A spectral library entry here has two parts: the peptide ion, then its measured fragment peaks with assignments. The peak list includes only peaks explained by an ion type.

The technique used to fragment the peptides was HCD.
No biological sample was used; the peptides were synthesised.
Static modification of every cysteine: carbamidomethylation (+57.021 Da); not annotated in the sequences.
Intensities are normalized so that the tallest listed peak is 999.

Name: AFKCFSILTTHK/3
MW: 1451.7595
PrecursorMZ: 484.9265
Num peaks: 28
110.071 64 immonium H
120.081 337 immonium F
129.102 384 y1-H2O
147.113 105 y1
191.118 233 a2
201.123 311 int. SI
219.112 86 b2
284.172 169 y2
300.179 208 y5²⁺
340.161 66 int. TTH
362.168 64 b6-H2O²⁺
371.173 115 b6²⁺
385.219 137 y3
468.256 88 y4-H2O
478.918 94 parent-H2O³⁺
479.251 122 parent-NH3³⁺
523.233 62 int. KCFS
553.789 73 y9²⁺
581.340 145 y5-H2O
599.351 999 y5
609.323 67 y10-NH3²⁺
617.836 371 y10²⁺
654.305 76 b5
691.369 134 y11²⁺
712.434 211 y6
723.325 155 b6-H2O
799.465 80 y7
854.423 210 b7
Chance of being right: 99%